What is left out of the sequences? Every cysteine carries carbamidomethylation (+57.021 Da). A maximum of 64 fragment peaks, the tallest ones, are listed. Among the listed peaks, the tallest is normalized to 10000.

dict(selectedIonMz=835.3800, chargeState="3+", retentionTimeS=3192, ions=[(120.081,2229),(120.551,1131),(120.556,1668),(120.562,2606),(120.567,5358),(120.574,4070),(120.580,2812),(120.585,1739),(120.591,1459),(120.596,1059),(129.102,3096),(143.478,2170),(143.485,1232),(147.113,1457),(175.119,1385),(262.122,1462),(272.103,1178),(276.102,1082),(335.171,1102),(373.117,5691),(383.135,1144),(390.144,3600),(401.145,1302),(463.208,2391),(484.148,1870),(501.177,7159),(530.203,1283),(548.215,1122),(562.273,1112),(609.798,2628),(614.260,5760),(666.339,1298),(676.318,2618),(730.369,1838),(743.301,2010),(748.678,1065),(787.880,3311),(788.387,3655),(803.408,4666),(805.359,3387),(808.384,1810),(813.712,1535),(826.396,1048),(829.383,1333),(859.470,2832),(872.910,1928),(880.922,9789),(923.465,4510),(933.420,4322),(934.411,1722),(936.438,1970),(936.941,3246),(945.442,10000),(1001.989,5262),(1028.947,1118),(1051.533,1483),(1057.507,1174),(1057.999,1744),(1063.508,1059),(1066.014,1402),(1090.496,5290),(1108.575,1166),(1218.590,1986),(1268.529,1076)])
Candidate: [+27.9949]-QNMQLEWDQLKEQENVCQR [0.80]; something unlisted [0.20]
Ions assigned: 175.119 is y(1), 463.208 is y(3), 562.273 is y(4), 676.318 is y(5), 805.359 is y(6), 933.420 is y(7), 530.203 is b(4), 829.383 is precursor-H2O+++

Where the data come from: Organism of origin: Caenorhabditis elegans. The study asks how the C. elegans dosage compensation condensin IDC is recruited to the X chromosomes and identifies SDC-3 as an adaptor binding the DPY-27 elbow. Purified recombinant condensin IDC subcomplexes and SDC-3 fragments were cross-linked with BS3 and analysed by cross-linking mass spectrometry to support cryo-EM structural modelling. Sample conditions: treatment: BS3 cross-linking; dose: 0.5 mM BS3; extract: in-gel trypsin digest of cross-linked bands. Digestion enzyme: trypsin. Run on Orbitrap Ascend.